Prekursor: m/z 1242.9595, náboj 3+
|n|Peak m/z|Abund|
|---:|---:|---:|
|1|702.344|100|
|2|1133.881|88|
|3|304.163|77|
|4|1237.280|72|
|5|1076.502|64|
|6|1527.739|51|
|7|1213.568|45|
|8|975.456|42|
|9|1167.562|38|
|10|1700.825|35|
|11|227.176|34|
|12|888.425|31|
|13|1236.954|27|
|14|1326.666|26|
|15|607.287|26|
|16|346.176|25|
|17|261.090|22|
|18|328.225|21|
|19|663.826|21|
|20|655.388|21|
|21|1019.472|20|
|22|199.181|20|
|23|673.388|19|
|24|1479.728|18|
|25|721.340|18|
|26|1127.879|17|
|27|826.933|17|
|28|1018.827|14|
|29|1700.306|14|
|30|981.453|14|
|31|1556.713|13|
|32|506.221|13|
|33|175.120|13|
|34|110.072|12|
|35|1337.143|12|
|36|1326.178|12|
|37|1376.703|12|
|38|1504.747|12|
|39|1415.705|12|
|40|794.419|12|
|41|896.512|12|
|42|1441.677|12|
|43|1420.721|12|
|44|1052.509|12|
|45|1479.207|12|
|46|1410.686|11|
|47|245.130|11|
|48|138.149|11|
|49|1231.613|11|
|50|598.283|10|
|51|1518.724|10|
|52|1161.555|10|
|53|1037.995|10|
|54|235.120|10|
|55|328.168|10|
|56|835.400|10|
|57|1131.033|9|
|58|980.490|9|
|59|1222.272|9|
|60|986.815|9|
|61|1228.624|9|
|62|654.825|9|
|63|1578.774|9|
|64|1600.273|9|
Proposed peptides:
1. LLTPFTPHFAEIVGEIYEIDDLHTSWPVSDER (99%)
Molecular formula: C172H252N40O53
Share of listed intensity explained: 78%
Bond coverage: 21 of 31
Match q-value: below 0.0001
Protein match: Valine--tRNA ligase (valS, Q6LZP0)
Organism: Methanococcus maripaludis
Precursor neutral mass: 3725.857 Da
Order taken from the database: P4-T6, A10-V13, G14-E15, Y17-E18, P27-V28, S29-D30
Peak labels: y6 702.344, y29^3 1133.881, y2 304.163, p-NH3^3 1237.280, y9 1076.502, y26^2 1527.739, y10 1213.568, y8 975.456, y30^3 1167.562, b2 227.176, y7 888.425, p-H2O^3 1236.954, y10^2 607.287, internal-TPF 346.176, b3 328.225, y11^2 663.826, b6-H2O 655.388, a2 199.181, b6 673.388, y12^2 721.340, b15^2 826.933, y29^2 1700.306, y16^2 981.453, y13 1556.713, y4 506.221, y1 175.120, imm(H) 110.072, y23^2 1337.143, b23^2 1326.178, b24^2 1376.703, y12 1441.677, y25^2 1479.207, y24^2 1410.686, internal-PF 245.130, y10-H2O^2 598.283, y26-H2O^2 1518.724, y17^2 1037.995, internal-PH 235.120, internal-TPF-H2O 328.168, y14^2 835.400, y19^2 1131.033, y11-H2O^2 654.825

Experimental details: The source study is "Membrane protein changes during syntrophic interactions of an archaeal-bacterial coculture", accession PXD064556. Organisms in this study: Nitratidesulfovibrio vulgaris str. Hildenborough and Methanococcus maripaludis S2. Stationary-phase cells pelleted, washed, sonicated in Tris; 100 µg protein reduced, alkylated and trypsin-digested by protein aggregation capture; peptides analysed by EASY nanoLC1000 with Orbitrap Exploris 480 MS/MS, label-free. Proteins were digested with trypsin. Precursors were fragmented using HCD; instrument: Orbitrap Exploris 480.